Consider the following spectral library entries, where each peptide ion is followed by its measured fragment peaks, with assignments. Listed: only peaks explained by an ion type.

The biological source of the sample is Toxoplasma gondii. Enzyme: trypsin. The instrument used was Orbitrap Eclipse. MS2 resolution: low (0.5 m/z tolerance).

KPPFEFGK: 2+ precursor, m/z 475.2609
120.09 29 immonium F
129.17 85 y1-H2O
147.09 18 y1
204.24 9 y2
208.21 10 b2-H2O
209.14 12 b2-NH3
226.21 26 b2
351.27 22 y3
411.38 100 y7^2
466.70 44 precursor-H2O^2
480.30 14 y4
627.46 15 y5
724.44 99 y6
725.48 44 y6 M+1
821.54 65 y7
822.54 37 y7 M+1
Conf.: confident, 99%

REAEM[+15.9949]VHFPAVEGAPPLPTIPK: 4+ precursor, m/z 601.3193
147.09 4 y1
226.24 5 y2-H2O
383.44 11 y7^2
432.01 100 y8^2
435.32 14 b7^2
509.01 30 b8^2
555.35 17 y5
556.38 6 y5 M+1
557.45 12 b9^2
592.98 67 b10^2
642.60 57 b11^2
668.51 4 y6
707.02 21 b12^2
732.46 4 b6
735.64 73 b13^2
765.60 27 y7
766.57 15 y7 M+1
771.14 37 b14^2
862.62 32 y8
863.65 18 y8 M+1
869.49 8 b7
1016.57 20 b8
1017.58 11 b8 M+1
Conf.: confident, 99%